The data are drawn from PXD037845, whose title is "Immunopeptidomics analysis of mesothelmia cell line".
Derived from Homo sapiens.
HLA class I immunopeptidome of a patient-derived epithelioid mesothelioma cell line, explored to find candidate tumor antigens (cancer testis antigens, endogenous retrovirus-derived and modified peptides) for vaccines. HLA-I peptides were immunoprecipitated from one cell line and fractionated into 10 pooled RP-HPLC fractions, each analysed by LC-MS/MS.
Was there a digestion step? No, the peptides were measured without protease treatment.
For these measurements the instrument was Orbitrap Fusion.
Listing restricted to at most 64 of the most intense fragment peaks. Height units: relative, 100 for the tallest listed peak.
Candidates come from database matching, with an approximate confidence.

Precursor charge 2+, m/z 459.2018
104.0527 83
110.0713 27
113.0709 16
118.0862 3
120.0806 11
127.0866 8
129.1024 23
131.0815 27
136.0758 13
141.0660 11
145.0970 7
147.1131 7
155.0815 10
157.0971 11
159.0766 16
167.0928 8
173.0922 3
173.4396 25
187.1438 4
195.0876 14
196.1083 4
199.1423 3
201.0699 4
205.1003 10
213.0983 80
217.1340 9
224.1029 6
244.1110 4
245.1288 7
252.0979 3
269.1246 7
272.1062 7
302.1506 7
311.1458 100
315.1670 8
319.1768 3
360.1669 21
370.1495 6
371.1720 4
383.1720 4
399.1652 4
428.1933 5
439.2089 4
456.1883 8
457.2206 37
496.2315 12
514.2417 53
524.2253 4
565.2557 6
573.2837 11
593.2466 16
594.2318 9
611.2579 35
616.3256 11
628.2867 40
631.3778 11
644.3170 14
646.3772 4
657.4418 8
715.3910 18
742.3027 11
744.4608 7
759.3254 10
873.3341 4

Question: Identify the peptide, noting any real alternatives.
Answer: GTMNGPFGH
Est. probability: 99%

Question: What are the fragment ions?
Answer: y2 (213.0983) | y3 (360.1669) | y4 (457.2206) | y5 (514.2417) | y6 (628.2867) | y7 (759.3254) | b2 (159.0766) | y2-H2O (195.0876) | y4-H2O (439.2089) | y6-NH3 (611.2579) | y7-NH3 (742.3027) | b2-H2O (141.0660) | b3-H2O (272.1062) | a2 (131.0815) | int(GP-CO) (127.0866) | int(GP) (155.0815) | int(PF-CO) (217.1340) | int(PF) (245.1288) | int(NGP) (269.1246) | int(GPF) (302.1506) | imm(M) (104.0527) | imm(H) (110.0713) | imm(F) (120.0806)